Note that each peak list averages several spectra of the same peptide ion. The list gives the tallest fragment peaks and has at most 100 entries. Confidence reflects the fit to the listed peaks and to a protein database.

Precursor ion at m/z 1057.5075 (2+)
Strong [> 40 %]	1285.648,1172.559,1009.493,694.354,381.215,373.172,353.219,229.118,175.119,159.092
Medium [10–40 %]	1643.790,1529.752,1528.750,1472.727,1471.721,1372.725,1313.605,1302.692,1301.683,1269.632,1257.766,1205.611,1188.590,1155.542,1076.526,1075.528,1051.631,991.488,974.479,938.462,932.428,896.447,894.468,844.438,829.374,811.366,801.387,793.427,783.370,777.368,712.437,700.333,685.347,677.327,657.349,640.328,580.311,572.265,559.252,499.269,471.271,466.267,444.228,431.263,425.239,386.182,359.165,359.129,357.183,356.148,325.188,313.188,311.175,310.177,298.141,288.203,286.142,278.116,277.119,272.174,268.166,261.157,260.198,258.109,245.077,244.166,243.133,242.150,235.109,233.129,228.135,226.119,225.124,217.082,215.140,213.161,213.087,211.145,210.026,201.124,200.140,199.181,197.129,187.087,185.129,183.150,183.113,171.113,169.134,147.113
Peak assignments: 147.113 -> y1; 310.177 -> y2; 466.267 -> y4; 580.311 -> y5; 694.354 -> y6; 793.427 -> y7; 894.468 -> y8; 1009.493 -> y9; 1172.559 -> y10; 1285.648 -> y11; 1471.721 -> y12; 1528.750 -> y13; 1643.790 -> y14; 229.118 -> b2; 829.374 -> b7; 677.327 -> y6-17; 991.488 -> y9-18; 1155.542 -> y10-17; 811.366 -> b7-18; 201.124 -> a2; 801.387 -> a7; 286.142 -> LN(deam)G internal; 159.092 -> imm W; 311.175 -> y2 13C; 1472.727 -> y12 13C; 1529.752 -> y13 13C
Peptide matches: {"IDELN(deam)GWIYDTVNNGVYK": 0.99}
Theoretical neutral mass: 2113.0004 Da
Explained intensity: 35%
Bonds covered: 14 of 17
Source protein: Glutathionyl-hydroquinone reductase YqjG (yqjG, P42620)
Location: 179-196
Stretches of unproven order: I1-D2, E3-L4, G15-V16

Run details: The biological source of the sample is Escherichia coli. Method used for fragmentation: HCD.